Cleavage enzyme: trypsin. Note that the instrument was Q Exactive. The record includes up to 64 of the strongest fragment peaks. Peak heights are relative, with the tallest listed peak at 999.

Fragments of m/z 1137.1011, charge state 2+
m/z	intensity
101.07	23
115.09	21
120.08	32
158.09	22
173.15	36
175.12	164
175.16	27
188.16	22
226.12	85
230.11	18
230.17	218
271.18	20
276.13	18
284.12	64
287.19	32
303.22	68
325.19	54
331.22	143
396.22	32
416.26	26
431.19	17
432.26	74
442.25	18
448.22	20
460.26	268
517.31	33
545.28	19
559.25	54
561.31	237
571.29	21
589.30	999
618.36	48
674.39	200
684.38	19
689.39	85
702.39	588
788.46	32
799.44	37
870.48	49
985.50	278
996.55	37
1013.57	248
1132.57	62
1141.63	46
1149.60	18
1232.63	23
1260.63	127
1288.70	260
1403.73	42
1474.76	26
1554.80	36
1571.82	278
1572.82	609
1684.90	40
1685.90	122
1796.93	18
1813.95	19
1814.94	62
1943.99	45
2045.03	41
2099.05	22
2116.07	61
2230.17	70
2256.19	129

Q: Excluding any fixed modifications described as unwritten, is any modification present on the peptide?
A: Yes, the peptide bears a TMT 6/10/11-plex tag on the N-terminus.

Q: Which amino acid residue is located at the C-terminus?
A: The residue is arginine (R).

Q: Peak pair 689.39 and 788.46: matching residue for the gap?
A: Difference 99.07, in line with valine (V) (residue mass 99.07).

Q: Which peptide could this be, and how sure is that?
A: (+229.16)-TEELPADFQPQVATTQLR (almost certain)

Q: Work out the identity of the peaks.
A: 101.07 = imm Q; 120.08 = imm F; 158.09 = y1-NH3; 175.12 = y1; 226.12 = int QP; 230.11 = int TQ; 230.17 = whole tag; 271.18 = y2-NH3; 276.13 = int FQ; 284.12 = int PAD; 303.22 = a1; 325.19 = int PQV; 331.22 = b1; 396.22 = int PQVA; 416.26 = y3; 431.19 = int PADF; 432.26 = a2; 442.25 = b2-H2O; 460.26 = b2; 517.31 = y4; 559.25 = int PADFQ; 561.31 = a3; 571.29 = b3-H2O; 589.30 = b3; 618.36 = y5; 674.39 = a4; 684.38 = b4-H2O; 689.39 = y6; 702.39 = b4; 788.46 = y7; 799.44 = b5; 870.48 = b6; 985.50 = b7; 996.55 = y9-NH3; 1013.57 = y9; 1132.57 = b8; 1141.63 = y10; 1232.63 = a9; 1260.63 = b9; 1288.70 = y11; 1403.73 = y12; 1474.76 = y13; 1554.80 = y14-NH3; 1571.82 = y14; 1684.90 = y15; 1796.93 = y16-NH3; 1813.95 = y16

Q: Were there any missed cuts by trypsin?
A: No site was missed.

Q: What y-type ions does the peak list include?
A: y1, y3, y4, y5, y6, y7, y9, y10, y11, y12, y13, y14, y15 and y16.

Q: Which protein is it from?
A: Putative universal stress protein SAV1710 (SAV1710, Q99TF3), residues 144 to 161.